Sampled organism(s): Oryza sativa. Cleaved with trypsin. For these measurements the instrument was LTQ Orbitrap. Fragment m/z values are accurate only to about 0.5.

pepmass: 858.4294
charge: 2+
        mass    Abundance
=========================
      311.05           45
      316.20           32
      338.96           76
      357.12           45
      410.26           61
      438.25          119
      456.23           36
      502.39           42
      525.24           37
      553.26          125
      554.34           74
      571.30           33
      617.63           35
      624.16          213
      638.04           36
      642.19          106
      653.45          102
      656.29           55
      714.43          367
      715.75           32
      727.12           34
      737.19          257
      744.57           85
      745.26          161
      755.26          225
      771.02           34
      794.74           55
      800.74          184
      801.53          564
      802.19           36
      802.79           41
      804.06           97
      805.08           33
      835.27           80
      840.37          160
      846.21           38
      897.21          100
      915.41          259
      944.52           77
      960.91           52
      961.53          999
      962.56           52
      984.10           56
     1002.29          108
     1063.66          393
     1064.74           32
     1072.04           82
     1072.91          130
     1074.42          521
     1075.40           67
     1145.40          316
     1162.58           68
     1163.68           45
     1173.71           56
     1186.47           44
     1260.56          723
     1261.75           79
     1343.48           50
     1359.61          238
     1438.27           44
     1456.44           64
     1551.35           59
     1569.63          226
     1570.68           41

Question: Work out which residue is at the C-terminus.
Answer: Lysine [K].

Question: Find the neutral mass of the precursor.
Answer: 1714.844 Da. Working: subtract the proton mass 1.00728 from the m/z, then multiply by 2.

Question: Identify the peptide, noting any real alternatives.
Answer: EGGLVDALC[Carbamidomethyl]SPDELIK
Match confidence: 0.99
Other contenders: n/a

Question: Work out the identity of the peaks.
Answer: 502.39 y4+ | 714.43 y6+ | 801.53 y7+ | 961.53 y8+ | 1074.42 y9+ | 1145.40 y10+ | 1260.56 y11+ | 1359.61 y12+ | 357.12 b4+ | 456.23 b5+ | 571.30 b6+ | 642.19 b7+ | 755.26 b8+ | 915.41 b9+ | 1002.29 b10+ | 1343.48 b13+ | 1456.44 b14+ | 1569.63 b15+ | 338.96 b4-H2O+ | 438.25 b5-H2O+ | 553.26 b6-H2O+ | 624.16 b7-H2O+ | 897.21 b9-H2O+ | 1186.47 a12+ | 737.19 b8-H2O+ or y13++ | 962.56 y8+ isotope | 1075.40 y9+ isotope | 1261.75 y11+ isotope | 1570.68 b15+ isotope